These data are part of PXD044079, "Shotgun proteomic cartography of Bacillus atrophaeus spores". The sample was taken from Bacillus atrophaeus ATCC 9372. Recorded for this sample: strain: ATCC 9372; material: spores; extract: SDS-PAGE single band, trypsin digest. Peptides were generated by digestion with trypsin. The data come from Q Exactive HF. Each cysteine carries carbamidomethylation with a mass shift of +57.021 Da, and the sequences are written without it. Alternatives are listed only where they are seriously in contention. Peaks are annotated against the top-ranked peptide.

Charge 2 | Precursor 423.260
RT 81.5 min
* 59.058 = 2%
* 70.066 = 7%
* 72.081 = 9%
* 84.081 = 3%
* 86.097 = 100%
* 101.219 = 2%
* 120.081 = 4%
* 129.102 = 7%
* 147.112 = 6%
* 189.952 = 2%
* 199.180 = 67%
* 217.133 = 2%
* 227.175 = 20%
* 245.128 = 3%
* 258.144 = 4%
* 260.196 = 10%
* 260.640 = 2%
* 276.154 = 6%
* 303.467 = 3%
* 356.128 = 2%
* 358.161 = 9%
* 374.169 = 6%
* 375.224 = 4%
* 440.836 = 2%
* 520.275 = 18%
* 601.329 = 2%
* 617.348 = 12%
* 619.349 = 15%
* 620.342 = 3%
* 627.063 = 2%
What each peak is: 70.066 is imm(P) | 72.081 is imm(V) | 84.081 is imm(K-NH3) | 86.097 is imm(L/I) | 120.081 is imm(F) | 129.102 is y1-H2O | 147.112 is y1 | 199.180 is a2 | 217.133 is internal-PF-CO | 227.175 is b2 | 245.128 is internal-PF | 258.144 is y2-H2O | 260.640 is y4^2+ | 276.154 is y2 | 374.169 is internal-PFE | 520.275 is y4 | 601.329 is y5-H2O | 619.349 is y5
Likeliest peptide: LIVPFEK
Conf.: 0.95
Close rivals: none in contention
PTMs: none
Monoisotopic mass: 844.5058 Da
Cleavages seen: 4 of 6
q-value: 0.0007
Protein match: YviA (BATR1942_15635, A0ABM5M1G6)
Taxon: Bacillus atrophaeus
Precursor neutral mass: 844.505 Da
Residues whose order the peaks leave open: P4-F5